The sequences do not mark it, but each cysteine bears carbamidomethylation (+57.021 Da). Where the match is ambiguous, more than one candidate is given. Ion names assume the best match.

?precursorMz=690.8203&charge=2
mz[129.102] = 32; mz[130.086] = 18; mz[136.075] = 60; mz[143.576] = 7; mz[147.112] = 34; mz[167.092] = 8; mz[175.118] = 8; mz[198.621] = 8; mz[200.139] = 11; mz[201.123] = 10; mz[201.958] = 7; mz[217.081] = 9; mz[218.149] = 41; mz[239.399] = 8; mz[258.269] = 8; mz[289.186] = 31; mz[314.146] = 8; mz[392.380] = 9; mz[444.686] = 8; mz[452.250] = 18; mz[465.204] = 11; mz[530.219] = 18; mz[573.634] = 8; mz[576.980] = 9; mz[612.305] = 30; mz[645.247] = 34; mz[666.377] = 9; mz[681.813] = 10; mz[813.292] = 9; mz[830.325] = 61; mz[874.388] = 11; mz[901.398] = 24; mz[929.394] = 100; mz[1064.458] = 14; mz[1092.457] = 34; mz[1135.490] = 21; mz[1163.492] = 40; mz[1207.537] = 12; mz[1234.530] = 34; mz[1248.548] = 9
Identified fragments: y1 +K = 147.112; y2 +A = 218.149; y3 +A = 289.186; y4 +Y = 452.250; y11^2 = 612.305; b2 +(ac)-DR = 314.146; b4 +TD = 530.219; b5 +D = 645.247; b7 +AN = 830.325; b8 +V = 929.394; b8^2 = 465.204; b9 +Y = 1092.457; b10 +A = 1163.492; b11 +A = 1234.530; y1-18 = 129.102; y1-17 = 130.086; y2-18 = 200.139; y2-17 = 201.123; b7-17 = 813.292; a8 = 901.398; a9 = 1064.458; p-18^2 = 681.813; internal-TD = 217.081; Y immonium = 136.075
Proposed peptide: (ac)-DRTDDANVYAAK
Estimated confidence: 80%

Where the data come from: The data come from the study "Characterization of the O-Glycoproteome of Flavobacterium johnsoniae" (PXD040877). Organism(s): Flavobacterium johnsoniae UW101. Sample details: strain: UW101; extract: SDS-PAGE gel bands, trypsin digest. The protease here was trypsin. Which instrument? Orbitrap Fusion Lumos.